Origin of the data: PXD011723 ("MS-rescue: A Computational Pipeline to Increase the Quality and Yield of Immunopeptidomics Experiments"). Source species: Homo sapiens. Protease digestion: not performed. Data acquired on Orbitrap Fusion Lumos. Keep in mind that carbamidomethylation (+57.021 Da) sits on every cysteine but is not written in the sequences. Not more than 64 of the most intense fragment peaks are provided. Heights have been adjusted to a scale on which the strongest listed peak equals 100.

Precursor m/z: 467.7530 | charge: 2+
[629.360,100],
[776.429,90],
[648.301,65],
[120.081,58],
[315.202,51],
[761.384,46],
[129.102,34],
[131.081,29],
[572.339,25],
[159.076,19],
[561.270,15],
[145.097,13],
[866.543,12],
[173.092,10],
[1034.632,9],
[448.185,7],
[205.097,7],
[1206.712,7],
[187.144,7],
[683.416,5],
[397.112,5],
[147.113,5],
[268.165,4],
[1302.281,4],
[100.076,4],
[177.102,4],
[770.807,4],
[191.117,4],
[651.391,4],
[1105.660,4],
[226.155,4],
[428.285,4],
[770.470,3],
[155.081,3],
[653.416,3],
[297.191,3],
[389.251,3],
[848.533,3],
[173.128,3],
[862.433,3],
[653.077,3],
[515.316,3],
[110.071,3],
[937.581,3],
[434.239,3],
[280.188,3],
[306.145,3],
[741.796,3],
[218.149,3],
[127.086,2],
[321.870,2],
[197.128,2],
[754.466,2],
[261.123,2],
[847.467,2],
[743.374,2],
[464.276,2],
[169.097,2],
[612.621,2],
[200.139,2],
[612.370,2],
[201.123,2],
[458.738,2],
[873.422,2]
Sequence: SAFGGSLPAK (0.99)
PTMs: none
Elemental formula: C42H67N11O13
Precursor mass error: -0.6 ppm
Share of listed intensity explained: 60%
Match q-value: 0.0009
From protein: HAUS augmin-like complex subunit 6 (HAUS6, Q7Z4H7)
Residues: 519-528
Protein's organism: Homo sapiens
Measured neutral mass: 933.491 Da
Order not shown by the fragments: none
Annotation: 147.11 -> y1+, 218.15 -> y2+, 315.20 -> y3+, 428.29 -> y4+, 515.32 -> y5+, 572.34 -> y6+, 629.36 -> y7+, 776.43 -> y8+, 847.47 -> y9+, 159.08 -> b2+, 306.15 -> b3+, 129.10 -> y1-H2O+, 200.14 -> y2-H2O+, 201.12 -> y2-NH3+, 297.19 -> y3-H2O+, 131.08 -> a2+, 169.10 -> int PA, 177.10 -> int FG-CO, 205.10 -> int FG, 120.08 -> immonium F